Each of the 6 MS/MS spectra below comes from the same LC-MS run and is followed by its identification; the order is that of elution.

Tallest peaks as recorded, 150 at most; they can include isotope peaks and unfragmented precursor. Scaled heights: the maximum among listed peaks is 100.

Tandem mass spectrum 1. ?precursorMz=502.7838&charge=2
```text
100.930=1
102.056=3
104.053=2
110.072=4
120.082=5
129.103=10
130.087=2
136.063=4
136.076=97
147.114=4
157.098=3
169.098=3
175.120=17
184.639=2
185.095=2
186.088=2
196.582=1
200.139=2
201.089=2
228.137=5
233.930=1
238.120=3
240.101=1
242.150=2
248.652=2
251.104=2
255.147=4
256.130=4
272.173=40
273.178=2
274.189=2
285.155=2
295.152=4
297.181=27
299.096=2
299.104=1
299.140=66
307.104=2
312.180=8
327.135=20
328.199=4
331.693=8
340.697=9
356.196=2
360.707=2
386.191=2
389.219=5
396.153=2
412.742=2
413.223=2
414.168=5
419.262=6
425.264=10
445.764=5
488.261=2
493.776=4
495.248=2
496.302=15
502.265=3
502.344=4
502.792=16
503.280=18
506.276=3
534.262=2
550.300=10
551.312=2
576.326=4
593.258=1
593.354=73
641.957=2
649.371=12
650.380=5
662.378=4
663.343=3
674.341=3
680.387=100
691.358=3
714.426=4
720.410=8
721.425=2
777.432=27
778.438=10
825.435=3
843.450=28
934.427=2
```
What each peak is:
147.11: y_1+
419.26: y_4+
550.30: y_5+
649.37: y_6+
720.41: y_7+
360.71: y_7++
777.43: y_8+
389.22: y_8++
445.76: y_9++
228.14: b_3+
285.16: b_4+
356.20: b_5+
129.10: y_1-H2O+
130.09: y_1-NH3+
200.14: a_3+
328.20: a_5+
493.78: p-H2O++
104.05: imm. M
650.38: y_6+ M+1
778.44: y_8+ M+1
Suggested sequence: GGLGAVMGSKK [90%]
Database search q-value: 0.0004
From protein: Aldehyde:ferredoxin oxidoreductase (SAMN02745219_01163, A0A1M6EA57)
Another precursor seems to contribute: YYSPAIHR [z=2] - y_1+ 175.12, y_2+ 312.18, b_2+ 327.14, b_3+ 414.17, y_3+ 425.26, y_4+ 496.30, y_5+ 593.35, y_6+ 680.39, y_7+ 843.45

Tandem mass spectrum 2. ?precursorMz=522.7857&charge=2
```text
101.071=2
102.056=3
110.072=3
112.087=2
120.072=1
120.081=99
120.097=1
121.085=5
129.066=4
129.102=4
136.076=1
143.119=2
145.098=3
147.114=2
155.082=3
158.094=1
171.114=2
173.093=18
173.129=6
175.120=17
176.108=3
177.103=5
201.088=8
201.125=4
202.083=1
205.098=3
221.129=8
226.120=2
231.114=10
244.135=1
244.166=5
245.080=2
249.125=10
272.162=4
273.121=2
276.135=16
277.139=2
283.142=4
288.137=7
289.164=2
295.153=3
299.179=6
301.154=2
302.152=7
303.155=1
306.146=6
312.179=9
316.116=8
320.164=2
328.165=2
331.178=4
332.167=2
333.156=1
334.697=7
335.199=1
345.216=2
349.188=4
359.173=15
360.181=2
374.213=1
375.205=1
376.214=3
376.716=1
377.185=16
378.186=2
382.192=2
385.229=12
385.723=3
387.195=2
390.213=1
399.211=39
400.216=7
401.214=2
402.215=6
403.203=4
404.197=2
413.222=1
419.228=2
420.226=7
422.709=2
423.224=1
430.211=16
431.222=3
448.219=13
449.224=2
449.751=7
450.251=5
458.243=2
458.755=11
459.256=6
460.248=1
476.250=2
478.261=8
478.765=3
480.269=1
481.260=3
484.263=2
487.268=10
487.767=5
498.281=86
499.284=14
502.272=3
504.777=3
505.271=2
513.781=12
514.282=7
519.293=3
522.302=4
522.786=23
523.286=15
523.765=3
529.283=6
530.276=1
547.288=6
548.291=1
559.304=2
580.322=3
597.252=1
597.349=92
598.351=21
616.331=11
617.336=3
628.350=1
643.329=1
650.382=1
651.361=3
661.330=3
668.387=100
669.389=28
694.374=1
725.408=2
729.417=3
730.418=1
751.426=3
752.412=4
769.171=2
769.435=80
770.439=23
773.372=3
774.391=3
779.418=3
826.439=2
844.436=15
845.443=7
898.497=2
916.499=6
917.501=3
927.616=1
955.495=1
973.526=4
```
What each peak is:
175.12: y_1+
312.18: y_2+
399.21: y_3+
498.28: y_4+
597.35: y_5+
299.18: y_5++
668.39: y_6+
334.70: y_6++
769.44: y_7+
916.50: y_8+
458.76: y_8++
973.53: y_9+
487.27: y_9++
129.07: b_2+
276.14: b_3+
377.19: b_4+
448.22: b_5+
547.29: b_6+
158.09: y_1-NH3+
295.15: y_2-NH3+
480.27: y_4-H2O+
580.32: y_5-NH3+
650.38: y_6-H2O+
651.36: y_6-NH3+
751.43: y_7-H2O+
752.41: y_7-NH3+
376.21: y_7-H2O++
898.50: y_8-H2O+
449.75: y_8-H2O++
478.26: y_9-H2O++
359.17: b_4-H2O+
430.21: b_5-H2O+
529.28: b_6-H2O+
628.35: b_7-H2O+
101.07: a_2+
349.19: a_4+
420.23: a_5+
519.29: a_6+
513.78: p-H2O++
522.79: p++
143.12: int. AV-CO
145.10: int. TA-CO
155.08: int. TA-H2O
171.11: int. AV
173.09: int. TA
177.10: int. GF-CO
205.10: int. GF
221.13: int. FT-CO
231.11: int. FT-H2O
249.13: int. FT
272.16: int. TAV
288.14: int. GFT-H2O
302.15: int. FTA-H2O
306.15: int. GFT
320.16: int. FTA
419.23: int. FTAV
110.07: imm. H
112.09: imm. R-NH3
120.08: imm. F
121.09: imm. F M+1
277.14: b_3+ M+1
303.16: int. FTA-H2O M+1
335.20: y_6++ M+1
376.72: y_7-H2O++ M+1
378.19: b_4+ M+1
400.22: y_3+ M+1
449.22: b_5+ M+1
450.25: y_8-H2O++ M+1
459.26: y_8++ M+1
478.77: y_9-H2O++ M+1
487.77: y_9++ M+1
499.28: y_4+ M+1
514.28: p-H2O++ M+1
523.29: p++ M+1
548.29: b_6+ M+1
598.35: y_5+ M+1
669.39: y_6+ M+1
770.44: y_7+ M+1
917.50: y_8+ M+1
Suggested sequence: AGFTAVVSHR [99%]
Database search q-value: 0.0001

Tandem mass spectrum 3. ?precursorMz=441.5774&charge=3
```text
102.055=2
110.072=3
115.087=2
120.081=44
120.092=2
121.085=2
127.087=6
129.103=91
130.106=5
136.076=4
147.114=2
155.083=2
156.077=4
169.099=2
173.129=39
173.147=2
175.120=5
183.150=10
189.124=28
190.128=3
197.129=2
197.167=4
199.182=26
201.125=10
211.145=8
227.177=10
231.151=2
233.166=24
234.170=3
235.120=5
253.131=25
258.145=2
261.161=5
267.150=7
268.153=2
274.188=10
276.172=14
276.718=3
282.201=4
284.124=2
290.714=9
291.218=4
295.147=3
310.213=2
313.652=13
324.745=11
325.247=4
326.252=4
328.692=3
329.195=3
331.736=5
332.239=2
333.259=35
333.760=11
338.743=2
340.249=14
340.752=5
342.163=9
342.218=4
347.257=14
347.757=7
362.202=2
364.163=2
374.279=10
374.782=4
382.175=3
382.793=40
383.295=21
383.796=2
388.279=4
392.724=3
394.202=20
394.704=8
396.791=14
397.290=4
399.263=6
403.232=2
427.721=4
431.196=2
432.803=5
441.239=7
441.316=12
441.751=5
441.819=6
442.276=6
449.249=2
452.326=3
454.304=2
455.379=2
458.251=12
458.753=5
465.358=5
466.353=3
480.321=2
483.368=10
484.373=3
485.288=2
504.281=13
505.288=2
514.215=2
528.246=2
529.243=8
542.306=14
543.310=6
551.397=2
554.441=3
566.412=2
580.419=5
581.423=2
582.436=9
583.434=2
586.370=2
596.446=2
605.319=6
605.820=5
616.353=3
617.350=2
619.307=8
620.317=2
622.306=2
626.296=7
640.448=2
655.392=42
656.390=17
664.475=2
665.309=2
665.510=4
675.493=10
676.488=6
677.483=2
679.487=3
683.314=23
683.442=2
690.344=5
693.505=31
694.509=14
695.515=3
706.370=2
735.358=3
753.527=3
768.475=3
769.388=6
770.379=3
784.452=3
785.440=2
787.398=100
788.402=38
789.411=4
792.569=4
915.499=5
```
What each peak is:
175.12: y_1+
274.19: y_2+
403.23: y_3+
504.28: y_4+
619.31: y_5+
690.34: y_6+
787.40: y_7+
394.20: y_7++
915.50: y_8+
458.25: y_8++
605.32: y_10++
261.16: b_2+
769.39: y_7-H2O+
770.38: y_7-NH3+
449.25: y_8-H2O++
616.35: b_5-NH3+
233.17: a_2+
284.12: int. PAD
514.22: int. PADTE
102.06: imm. E
120.08: imm. F
121.09: imm. F M+1
234.17: a_2+ M+1
394.70: y_7++ M+1
458.75: y_8++ M+1
505.29: y_4+ M+1
605.82: y_10++ M+1
620.32: y_5+ M+1
788.40: y_7+ M+1
789.41: y_7+ M+2
Suggested sequence: LFFKPADTEVR [99%]
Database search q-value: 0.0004
From protein: DNA helicase HerA, contains HAS-barrel and ATPase domains (SAMN02745219_03189, A0A1M6LMF1)

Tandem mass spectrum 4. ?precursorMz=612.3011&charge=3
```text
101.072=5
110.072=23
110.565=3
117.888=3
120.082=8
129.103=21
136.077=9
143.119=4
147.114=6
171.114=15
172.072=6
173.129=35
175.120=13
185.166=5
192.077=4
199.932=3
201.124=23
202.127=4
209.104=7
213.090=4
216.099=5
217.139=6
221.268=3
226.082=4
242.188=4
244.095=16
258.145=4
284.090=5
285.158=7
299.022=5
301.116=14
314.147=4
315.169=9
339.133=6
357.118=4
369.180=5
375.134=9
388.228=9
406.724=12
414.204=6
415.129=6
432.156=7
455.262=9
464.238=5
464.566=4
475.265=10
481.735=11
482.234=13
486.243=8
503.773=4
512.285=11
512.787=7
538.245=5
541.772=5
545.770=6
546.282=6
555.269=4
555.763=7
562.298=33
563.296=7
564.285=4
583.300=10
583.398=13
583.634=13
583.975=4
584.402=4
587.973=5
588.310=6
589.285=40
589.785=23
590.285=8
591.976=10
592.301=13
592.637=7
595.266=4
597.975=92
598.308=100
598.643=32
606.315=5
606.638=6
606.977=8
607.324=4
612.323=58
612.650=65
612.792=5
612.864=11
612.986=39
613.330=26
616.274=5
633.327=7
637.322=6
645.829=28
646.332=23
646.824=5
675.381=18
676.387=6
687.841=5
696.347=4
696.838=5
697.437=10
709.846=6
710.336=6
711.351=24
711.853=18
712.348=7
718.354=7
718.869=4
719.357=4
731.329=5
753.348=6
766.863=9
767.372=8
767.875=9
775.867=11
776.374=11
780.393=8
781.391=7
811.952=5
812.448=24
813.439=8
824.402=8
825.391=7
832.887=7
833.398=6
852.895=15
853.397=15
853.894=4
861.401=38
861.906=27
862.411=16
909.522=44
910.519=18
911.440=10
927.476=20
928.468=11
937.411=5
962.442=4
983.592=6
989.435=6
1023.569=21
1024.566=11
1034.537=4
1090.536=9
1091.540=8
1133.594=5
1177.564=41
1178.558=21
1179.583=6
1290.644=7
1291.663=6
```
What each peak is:
175.12: y_1+
388.23: y_4+
475.27: y_5+
562.30: y_6+
675.38: y_7+
812.45: y_8+
406.72: y_8++
927.48: y_9+
464.24: y_9++
1090.54: y_10+
545.77: y_10++
1177.56: y_11+
589.29: y_11++
1290.64: y_12+
645.83: y_12++
711.35: y_13++
775.87: y_14++
832.89: y_15++
861.40: y_16++
171.11: b_2+
285.16: b_3+
414.20: b_4+
637.32: y_12-NH3++
766.86: y_14-H2O++
852.90: y_16-NH3++
143.12: a_2+
301.12: int. GNE
375.13: int. NEM
432.16: int. GNEM
110.07: imm. H
136.08: imm. Y
563.30: y_6+ M+1
589.79: y_11++ M+1
590.29: y_11++ M+2
646.33: y_12++ M+1
676.39: y_7+ M+1
711.85: y_13++ M+1
776.37: y_14++ M+1
853.40: y_16-NH3++ M+1
853.89: y_16-NH3++ M+2
861.91: y_16++ M+1
862.41: y_16++ M+2
1091.54: y_10+ M+1
1178.56: y_11+ M+1
Suggested sequence: IGNEMISYDHLSSAAAR [99%]
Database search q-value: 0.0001
From protein: ATP-binding protein (SAMN02745219_01082, A0A1M6E0A6)

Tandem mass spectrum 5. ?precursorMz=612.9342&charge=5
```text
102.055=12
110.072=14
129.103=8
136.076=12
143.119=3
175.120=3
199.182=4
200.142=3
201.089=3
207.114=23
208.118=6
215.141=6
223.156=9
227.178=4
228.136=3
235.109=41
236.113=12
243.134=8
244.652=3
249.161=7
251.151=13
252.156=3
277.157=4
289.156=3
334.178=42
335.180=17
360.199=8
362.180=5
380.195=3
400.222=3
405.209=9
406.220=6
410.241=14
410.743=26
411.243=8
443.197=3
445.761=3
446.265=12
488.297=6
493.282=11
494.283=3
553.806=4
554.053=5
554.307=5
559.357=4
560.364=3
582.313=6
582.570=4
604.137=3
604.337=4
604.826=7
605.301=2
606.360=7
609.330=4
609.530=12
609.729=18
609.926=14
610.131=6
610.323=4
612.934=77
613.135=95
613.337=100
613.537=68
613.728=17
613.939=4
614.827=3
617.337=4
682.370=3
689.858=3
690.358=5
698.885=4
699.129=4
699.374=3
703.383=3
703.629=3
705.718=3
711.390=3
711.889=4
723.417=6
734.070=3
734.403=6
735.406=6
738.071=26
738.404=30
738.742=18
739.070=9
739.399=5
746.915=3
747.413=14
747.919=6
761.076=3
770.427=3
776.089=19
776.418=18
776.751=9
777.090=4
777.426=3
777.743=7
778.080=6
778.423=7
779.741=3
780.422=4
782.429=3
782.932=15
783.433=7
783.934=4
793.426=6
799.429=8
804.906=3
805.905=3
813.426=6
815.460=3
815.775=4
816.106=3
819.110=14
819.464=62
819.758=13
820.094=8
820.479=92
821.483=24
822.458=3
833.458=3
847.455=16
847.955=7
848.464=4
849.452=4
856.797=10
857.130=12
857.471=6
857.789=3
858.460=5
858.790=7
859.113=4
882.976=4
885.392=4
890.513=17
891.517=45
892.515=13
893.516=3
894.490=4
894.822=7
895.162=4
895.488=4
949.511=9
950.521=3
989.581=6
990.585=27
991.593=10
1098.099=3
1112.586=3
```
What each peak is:
175.12: y_1+
360.20: y_3+
488.30: y_4+
244.65: y_4++
617.34: y_5+
705.72: y_18+++
738.07: y_19+++
776.09: y_20+++
819.11: y_21+++
856.80: y_22+++
894.49: y_23+++
251.15: b_2+
380.20: b_3+
493.28: b_4+
606.36: b_5+
849.45: b_7+
734.07: b_19+++
777.74: b_20+++
858.46: b_22+++
1098.10: y_19-NH3++
362.18: b_3-H2O+
223.16: a_2+
609.33: p-H2O^5
609.53: p-NH3^5
612.93: p^5
102.06: imm. E
110.07: imm. H
252.16: b_2+ M+1
494.28: b_4+ M+1
609.73: p-NH3^5 M+1
609.93: p-NH3^5 M+2
610.13: p-NH3^5 M+3
613.14: p^5 M+1
613.34: p^5 M+2
613.54: p^5 M+3
734.40: b_19+++ M+1
738.40: y_19+++ M+1
738.74: y_19+++ M+2
739.07: y_19+++ M+3
778.08: b_20+++ M+1
857.13: y_22+++ M+1
857.47: y_22+++ M+2
858.79: b_22+++ M+1
894.82: y_23+++ M+1
895.16: y_23+++ M+2
Suggested sequence: HLELIENPAVREETVARLEMIEKGQR [90%]
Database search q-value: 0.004
From protein: Iron-only hydrogenase maturation protein HydG (SAMN02745219_01259, A0A1M6ENG3)
Another precursor seems to contribute: IYGVLETQFR [z=2] - b_2+ 277.16, b_3+ 334.18, b_7+ 776.42, y_6+ 793.43, y_8+ 949.51, y_9+ 1112.59

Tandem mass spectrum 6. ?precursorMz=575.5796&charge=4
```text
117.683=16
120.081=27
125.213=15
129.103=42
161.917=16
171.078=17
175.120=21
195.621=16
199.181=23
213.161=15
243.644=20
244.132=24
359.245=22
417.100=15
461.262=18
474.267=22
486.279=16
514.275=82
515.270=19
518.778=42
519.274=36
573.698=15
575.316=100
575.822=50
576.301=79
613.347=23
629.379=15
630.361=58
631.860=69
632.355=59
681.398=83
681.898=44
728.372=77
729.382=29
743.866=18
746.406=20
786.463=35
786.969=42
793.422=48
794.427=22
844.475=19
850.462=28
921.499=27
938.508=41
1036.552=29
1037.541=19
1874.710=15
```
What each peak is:
175.12: y_1+
359.25: y_3+
474.27: y_4+
630.36: y_6+
793.42: y_7+
461.26: y_8++
1036.55: y_9+
518.78: y_9++
631.86: y_11++
681.40: y_12++
786.46: y_14++
514.28: b_5+
613.35: b_6+
728.37: b_7+
938.51: b_9+
486.28: a_5+
213.16: int. LV
244.13: int. DK
681.90: y_12++ M+1
729.38: b_7+ M+1
786.97: y_14++ M+1
794.43: y_7+ M+1
Suggested sequence: SRGNVVDPLVLIDKYGVDAIR [99%]
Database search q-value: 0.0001
From protein: Methionine--tRNA ligase (metG, A0A6N7IUB2)

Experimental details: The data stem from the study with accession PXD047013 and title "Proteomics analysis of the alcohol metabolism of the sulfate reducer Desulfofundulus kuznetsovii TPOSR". The origin of the sample is Desulfofundulus sp. TPOSR. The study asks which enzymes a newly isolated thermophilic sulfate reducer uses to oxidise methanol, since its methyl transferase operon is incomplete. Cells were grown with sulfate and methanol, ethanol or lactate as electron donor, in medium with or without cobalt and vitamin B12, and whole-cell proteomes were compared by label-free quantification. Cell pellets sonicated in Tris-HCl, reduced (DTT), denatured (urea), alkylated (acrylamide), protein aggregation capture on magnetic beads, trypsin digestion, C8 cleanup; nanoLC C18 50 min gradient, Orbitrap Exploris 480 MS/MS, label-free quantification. Experimental condition: strain: TPOSR (DSM 110707); genome: GCF_011393055.1; material: cells; treatment: lactate (20 mM) as electron donor; time: mid-exponential phase. The digesting enzyme was trypsin. Note that the data were acquired on Orbitrap Exploris 480 with HCD fragmentation.